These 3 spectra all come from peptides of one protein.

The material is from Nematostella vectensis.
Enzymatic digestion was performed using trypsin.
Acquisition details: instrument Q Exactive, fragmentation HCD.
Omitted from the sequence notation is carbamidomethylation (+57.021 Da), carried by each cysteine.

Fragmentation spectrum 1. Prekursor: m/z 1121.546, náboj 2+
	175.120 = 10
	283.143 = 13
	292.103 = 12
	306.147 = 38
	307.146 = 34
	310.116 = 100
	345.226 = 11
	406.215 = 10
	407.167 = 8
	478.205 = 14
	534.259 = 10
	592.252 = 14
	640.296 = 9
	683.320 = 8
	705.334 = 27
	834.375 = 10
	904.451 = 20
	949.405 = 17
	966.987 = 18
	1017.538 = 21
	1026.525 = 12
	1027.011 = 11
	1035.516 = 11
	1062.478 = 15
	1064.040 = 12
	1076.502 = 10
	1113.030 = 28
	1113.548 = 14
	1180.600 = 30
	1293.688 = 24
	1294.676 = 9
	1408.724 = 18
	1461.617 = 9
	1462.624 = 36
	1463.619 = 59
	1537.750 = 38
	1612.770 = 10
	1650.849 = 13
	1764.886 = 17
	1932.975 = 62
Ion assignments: {"y1": 175.120, "internal-PAN": 283.143, "b3-H2O": 292.103, "b3": 310.116, "y3": 345.226, "b4": 407.167, "b5": 478.205, "b6": 592.252, "internal-PANIED": 640.296, "b7": 705.334, "b8": 834.375, "y9": 904.451, "b9": 949.405, "y18++": 966.987, "y10": 1017.538, "y19-H2O++": 1026.525, "y19-NH3++": 1027.011, "y19++": 1035.516, "b10": 1062.478, "y20++": 1064.040, "precursor-NH3++": 1113.030, "y11": 1180.600, "y12": 1293.688, "y13": 1408.724, "y14": 1537.750, "y15": 1650.849, "y16": 1764.886, "y18": 1932.975}
Candidate peptides:
1. DGHPANIEDIYLTNGASEGIR [high]

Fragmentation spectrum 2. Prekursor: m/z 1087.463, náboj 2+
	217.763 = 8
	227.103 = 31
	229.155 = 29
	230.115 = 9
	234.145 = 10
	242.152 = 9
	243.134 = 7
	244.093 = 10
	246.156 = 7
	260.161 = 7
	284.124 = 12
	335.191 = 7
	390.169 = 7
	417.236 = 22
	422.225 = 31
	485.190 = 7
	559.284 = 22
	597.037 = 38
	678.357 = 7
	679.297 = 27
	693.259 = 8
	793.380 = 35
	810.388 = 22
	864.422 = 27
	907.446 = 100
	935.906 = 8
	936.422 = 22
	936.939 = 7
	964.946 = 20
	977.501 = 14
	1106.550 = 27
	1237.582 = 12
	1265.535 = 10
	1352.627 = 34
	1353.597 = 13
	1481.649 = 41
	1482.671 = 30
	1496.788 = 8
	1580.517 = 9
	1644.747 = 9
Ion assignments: {"y2": 234.145, "internal-GPE": 284.124, "y3": 335.191, "internal-PEY": 390.169, "y4": 422.225, "y5": 559.284, "b6": 693.259, "y7": 793.380, "y8": 864.422, "y16++": 935.906, "y9": 977.501, "y10": 1106.550, "y11": 1237.582, "y12": 1352.627, "y13": 1481.649, "y14": 1644.747}
Candidate peptides:
1. DMGPEYEDMELASFHSTSK [high]

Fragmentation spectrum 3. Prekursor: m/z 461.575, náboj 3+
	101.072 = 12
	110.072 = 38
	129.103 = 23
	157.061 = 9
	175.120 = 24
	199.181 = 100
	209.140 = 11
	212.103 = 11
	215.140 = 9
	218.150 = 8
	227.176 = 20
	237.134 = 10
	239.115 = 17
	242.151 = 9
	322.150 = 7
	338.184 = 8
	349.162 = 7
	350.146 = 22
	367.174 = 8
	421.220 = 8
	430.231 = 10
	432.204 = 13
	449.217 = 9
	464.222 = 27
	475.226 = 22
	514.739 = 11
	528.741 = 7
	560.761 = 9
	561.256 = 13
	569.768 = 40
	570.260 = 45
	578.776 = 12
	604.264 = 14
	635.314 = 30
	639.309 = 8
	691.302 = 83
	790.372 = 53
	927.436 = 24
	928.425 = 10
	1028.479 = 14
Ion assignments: {"imm(Q)": 101.072, "imm(H)": 110.072, "y1": 175.120, "a2": 199.181, "internal-HV-CO": 209.140, "b2": 227.176, "internal-HV": 237.134, "internal-TH": 239.115, "internal-LQ": 242.151, "internal-THV": 338.184, "internal-QTH-H2O": 349.162, "internal-QTH": 367.174, "y8++": 464.222, "y4": 475.226, "y9++": 514.739, "y10-H2O++": 569.768, "y10-NH3++": 570.260, "y10++": 578.776, "y5": 604.264, "y11++": 635.314, "y6": 691.302, "y7": 790.372, "y8": 927.436, "y9": 1028.479}
Candidate peptides:
1. LLQTHVSEGNER [high]

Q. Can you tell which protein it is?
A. alanine transaminase (NEMVEDRAFT_v1g236165, A7T0S1).

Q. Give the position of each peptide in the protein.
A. DGHPANIEDIYLTNGASEGIR (143-163), LLQTHVSEGNER (168-179), DMGPEYEDMELASFHSTSK (295-313).

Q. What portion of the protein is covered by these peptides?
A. Coverage by residue: 52 of 496 (10%).